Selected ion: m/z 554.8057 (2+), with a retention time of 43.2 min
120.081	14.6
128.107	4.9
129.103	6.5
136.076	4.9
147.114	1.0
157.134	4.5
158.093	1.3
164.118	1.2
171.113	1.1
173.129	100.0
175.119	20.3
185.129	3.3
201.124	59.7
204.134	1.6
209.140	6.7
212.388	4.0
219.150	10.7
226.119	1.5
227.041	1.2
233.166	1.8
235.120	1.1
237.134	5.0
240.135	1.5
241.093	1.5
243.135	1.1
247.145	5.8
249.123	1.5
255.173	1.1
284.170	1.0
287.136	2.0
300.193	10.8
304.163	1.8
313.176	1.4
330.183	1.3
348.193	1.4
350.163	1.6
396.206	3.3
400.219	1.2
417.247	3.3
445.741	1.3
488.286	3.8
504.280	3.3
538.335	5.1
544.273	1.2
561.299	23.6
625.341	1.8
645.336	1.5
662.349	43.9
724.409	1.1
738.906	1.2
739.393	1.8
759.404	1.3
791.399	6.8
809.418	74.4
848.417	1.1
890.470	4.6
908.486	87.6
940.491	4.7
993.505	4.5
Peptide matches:
  TVVFTGSLER, almost certain, 99%
Modified residues: none | Elemental formula: C49H81N13O16 | Matched intensity: 85% | Bonds covered: 8 of 9 | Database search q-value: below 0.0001 | Organism: Brucella abortus
Annotated peaks: immonium F 120.081 | y(1)-NH3 158.093 | a(2) 173.129 | y(1) 175.119 | b(2) 201.124 | internal VF-CO 219.150 | internal LE 243.135 | internal VF 247.145 | internal FT 249.123 | y(2)-NH3 287.136 | b(3) 300.193 | y(2) 304.163 | internal VFT-H2O 330.183 | internal VFT 348.193 | y(7)-H2O++ 396.206 | y(3)-NH3 400.219 | y(3) 417.247 | y(8)-H2O++ 445.741 | y(4) 504.280 | y(5)-NH3 544.273 | y(5) 561.299 | y(6) 662.349 | y(7)-H2O 791.399 | y(7) 809.418 | y(8)-H2O 890.470 | y(8) 908.486

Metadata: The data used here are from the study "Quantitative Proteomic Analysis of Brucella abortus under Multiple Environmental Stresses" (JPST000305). Derived from Brucella abortus. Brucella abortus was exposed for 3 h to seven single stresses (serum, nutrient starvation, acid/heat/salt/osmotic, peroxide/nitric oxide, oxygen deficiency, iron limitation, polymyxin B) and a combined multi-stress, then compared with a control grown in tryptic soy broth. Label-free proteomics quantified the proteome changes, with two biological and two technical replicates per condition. Sample details: strain: 104-M; material: cells. Proteins were digested with trypsin. The mass spectrometer was Q Exactive.